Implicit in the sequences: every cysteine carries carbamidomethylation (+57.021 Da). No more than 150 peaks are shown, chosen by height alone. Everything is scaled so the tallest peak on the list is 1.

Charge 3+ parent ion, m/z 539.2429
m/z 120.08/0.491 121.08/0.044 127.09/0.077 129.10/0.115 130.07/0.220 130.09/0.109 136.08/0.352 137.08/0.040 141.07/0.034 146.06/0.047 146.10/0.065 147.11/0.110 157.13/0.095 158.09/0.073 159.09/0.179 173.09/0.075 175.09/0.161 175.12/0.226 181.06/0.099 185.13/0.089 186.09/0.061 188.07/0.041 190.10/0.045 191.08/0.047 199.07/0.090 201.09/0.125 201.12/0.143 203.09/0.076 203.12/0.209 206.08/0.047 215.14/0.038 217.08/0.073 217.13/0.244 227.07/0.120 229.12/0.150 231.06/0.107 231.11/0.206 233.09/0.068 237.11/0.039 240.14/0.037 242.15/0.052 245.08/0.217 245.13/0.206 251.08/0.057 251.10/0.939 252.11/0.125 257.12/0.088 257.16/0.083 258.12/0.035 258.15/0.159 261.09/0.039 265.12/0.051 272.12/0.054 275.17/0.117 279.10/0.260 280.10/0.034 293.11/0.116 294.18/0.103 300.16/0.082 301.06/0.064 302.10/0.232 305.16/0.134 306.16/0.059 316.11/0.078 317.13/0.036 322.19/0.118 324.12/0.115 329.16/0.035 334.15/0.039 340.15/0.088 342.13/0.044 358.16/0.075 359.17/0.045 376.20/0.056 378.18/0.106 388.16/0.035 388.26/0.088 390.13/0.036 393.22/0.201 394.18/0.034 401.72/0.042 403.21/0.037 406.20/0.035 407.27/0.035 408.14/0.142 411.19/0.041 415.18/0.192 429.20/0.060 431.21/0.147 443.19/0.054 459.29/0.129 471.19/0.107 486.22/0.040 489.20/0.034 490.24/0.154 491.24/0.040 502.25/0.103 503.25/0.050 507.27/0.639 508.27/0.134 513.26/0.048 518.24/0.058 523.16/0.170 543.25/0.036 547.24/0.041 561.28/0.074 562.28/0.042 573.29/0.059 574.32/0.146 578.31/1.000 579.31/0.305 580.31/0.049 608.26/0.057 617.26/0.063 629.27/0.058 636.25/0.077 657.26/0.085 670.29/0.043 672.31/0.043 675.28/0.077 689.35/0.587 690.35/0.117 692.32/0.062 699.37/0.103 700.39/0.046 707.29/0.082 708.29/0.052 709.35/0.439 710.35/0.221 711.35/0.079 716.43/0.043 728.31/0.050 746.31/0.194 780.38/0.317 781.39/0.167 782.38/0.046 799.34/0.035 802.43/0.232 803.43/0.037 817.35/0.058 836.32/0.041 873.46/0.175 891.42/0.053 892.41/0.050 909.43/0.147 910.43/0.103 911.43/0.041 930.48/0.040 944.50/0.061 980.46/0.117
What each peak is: 175.12 is y1+ +R; 322.19 is y2+ +F; 393.22 is y3+ +A; 507.27 is y4+ +N; 578.31 is y5+ +A; 709.35 is y6+ +M; 780.38 is y7+ +A; 909.43 is y8+ +E; 980.46 is y9+ +A; 279.10 is b2+ +DY; 408.14 is b3+ +E; 636.25 is b5+ +DL; 707.29 is b6+ +A; 158.09 is y1-NH3+; 305.16 is y2-NH3+; 376.20 is y3-NH3+; 490.24 is y4-NH3+; 561.28 is y5-NH3+; 692.32 is y6-NH3+; 891.42 is y8-H2O+; 261.09 is b2-H2O+; 390.13 is b3-H2O+; 251.10 is a2+; 608.26 is a5+; 157.13 is LA-CO internal; 173.09 is AE-CO internal; 175.09 is AM-CO internal; 185.13 is LA internal; 186.09 is AN internal; 201.09 is AE internal; 201.12 is DL-CO internal; 203.09 is AM internal; 217.08 is ED-CO internal; 227.07 is ED-H2O internal; 229.12 is DL internal; 245.08 is ED internal; 257.12 is ANA internal; 265.12 is YE-CO internal; 272.12 is AEA internal; 293.11 is YE internal; 300.16 is DLA internal; 317.13 is MAN internal; 340.15 is EDL-H2O internal; 358.16 is EDL internal; 388.16 is AMAN internal; 429.20 is EDLA internal; 120.08 is imm. F; 136.08 is imm. Y; 121.08 is imm. F isotope; 137.08 is imm. Y isotope; 252.11 is a2+ isotope; 280.10 is b2+ isotope; 306.16 is y2-NH3+ isotope; 491.24 is y4-NH3+ isotope; 508.27 is y4+ isotope; 562.28 is y5-NH3+ isotope; 579.31 is y5+ isotope; 580.31 is y5+ 2nd isotope; 708.29 is b6+ isotope; 710.35 is y6+ isotope; 711.35 is y6+ 2nd isotope; 781.39 is y7+ isotope; 910.43 is y8+ isotope
Likeliest peptide: DYEDLAEAMANAFR 0.99
Modifications: none
Theoretical neutral mass: 1614.6984 Da
Precursor mass error: +5.2 ppm
Explained intensity: 55%
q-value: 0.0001
Observed mass: 1614.707 Da

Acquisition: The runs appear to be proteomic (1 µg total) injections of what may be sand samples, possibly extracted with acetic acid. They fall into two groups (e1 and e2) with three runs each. Digested with trypsin. Fragmented using HCD.